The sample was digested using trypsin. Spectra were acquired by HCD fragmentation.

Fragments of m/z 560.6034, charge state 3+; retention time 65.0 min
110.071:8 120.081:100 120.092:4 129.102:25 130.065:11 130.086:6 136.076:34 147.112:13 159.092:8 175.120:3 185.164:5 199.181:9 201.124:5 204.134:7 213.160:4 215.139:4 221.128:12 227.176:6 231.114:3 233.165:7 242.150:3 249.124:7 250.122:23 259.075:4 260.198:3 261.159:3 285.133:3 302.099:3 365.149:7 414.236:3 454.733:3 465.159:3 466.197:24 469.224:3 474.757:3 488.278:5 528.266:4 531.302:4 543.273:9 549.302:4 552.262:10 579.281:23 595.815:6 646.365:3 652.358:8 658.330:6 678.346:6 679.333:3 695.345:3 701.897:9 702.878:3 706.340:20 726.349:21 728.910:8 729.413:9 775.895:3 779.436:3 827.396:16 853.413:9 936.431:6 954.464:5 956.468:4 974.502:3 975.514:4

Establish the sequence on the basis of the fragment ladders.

The precursor m/z of 560.6034 at charge 3+ translates to a neutral mass of 1678.788 Da.

Reading the y ions from the C-terminus, with water plus a proton (19.018) as the start:
y1 147.112: +128.094 = K
y2 250.122: +103.010 = C
y3 365.149: +115.027 = D
y4 466.197: +101.048 = T
y5 579.281: +113.084 = L/I
y6 726.349: +147.068 = F
y7 827.396: +101.047 = T
MH+ minus the last y ion: 852.40 = a gap, not read here

With a proton (1.007) as the starting point, the b ladder from the N-terminus reads:
b? 414.236: +413.229 = a gap, not read here
b? 543.273: +129.037 = E
b? 706.340: +163.067 = Y
b? 853.413: +147.073 = F
b? 954.464: +101.051 = T

The steps fix <gap 413.229>EYFTFLTDCK, where a mass stands for residues that they leave open. L is written for L/I.

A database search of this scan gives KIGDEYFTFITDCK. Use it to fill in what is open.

413.229: KIGD, 413.227 by calculation
Calculated mass 1678.791 Da; observed 1678.788 Da.

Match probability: 0.99
Labelled peaks:
- y_1, 147.112
- y_2, 250.122
- y_3, 365.149
- y_4, 466.197
- y_5, 579.281
- y_6, 726.349
- y_7, 827.396
- b_4, 414.236
- b_5, 543.273
- b_6, 706.340
- b_7, 853.413
- b_8, 954.464
- b_11^2, 658.330
- y_1-18, 129.102
- y_1-17, 130.086
- a_6, 678.346
- internal IT, 215.139
- internal FT-28, 221.128
- internal FT-18, 231.114
- internal FI-28, 233.165
- internal FT, 249.124
- internal FI, 261.159
- internal GDE, 302.099
- internal GDEY, 465.159
- F immonium, 120.081
- Y immonium, 136.076